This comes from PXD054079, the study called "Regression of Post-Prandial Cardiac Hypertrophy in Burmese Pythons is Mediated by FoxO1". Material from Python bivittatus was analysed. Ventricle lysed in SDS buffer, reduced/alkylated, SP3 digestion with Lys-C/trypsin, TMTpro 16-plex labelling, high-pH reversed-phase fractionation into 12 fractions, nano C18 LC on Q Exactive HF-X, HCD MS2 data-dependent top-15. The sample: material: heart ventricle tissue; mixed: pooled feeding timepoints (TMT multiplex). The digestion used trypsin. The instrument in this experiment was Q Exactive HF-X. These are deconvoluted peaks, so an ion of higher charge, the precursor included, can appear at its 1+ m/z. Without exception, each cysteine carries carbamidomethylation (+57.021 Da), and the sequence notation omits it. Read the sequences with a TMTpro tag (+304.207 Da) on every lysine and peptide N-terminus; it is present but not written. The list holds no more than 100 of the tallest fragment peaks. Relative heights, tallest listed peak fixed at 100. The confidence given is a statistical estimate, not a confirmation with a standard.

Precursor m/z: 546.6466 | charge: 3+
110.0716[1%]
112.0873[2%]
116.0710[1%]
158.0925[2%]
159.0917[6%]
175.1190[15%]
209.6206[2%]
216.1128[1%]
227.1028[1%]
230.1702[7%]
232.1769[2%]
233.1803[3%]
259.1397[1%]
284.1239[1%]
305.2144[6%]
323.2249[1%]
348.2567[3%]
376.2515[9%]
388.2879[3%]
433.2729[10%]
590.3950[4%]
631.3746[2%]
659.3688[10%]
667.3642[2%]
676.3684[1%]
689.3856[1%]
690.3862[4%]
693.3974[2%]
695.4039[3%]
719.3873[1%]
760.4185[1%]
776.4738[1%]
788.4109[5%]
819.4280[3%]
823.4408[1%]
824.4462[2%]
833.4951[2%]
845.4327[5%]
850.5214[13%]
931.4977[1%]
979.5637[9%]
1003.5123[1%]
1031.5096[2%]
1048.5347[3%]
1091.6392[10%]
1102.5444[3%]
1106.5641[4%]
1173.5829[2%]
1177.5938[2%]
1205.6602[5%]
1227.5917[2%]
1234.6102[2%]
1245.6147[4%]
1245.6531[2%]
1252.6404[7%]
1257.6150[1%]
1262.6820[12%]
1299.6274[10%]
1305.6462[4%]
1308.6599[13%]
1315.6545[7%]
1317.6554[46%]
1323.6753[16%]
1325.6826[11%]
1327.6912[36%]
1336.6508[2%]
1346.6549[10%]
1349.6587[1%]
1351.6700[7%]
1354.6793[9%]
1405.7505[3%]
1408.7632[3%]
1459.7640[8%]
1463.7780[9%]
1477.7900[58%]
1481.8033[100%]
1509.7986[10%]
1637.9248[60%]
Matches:
1) AGPEEGWKR - very high
Modifications: only the fixed ones
Elemental formula: C61[13C]14H118N16[15N]4O20
Calculated monoisotopic mass: 1636.9182 Da
Precursor mass error: -0.2 ppm
Order not shown by the fragments: P3-E4
Annotation: {"175.1190": "y1", "850.5214": "y4", "979.5637": "y5", "1205.6602": "y7", "1262.6820": "y8", "376.2515": "b1", "433.2729": "b2", "659.3688": "b4", "788.4109": "b5", "845.4327": "b6", "1031.5096": "b7", "158.0925": "y1-NH3", "590.3950": "y2-NH3", "776.4738": "y3-NH3", "833.4951": "y4-NH3", "1245.6531": "y8-NH3", "348.2567": "a1", "631.3746": "a4", "760.4185": "a5", "1003.5123": "a7", "1637.9248": "precursor", "112.0873": "imm R-NH3", "159.0917": "imm W", "305.2144": "cleaved tag"}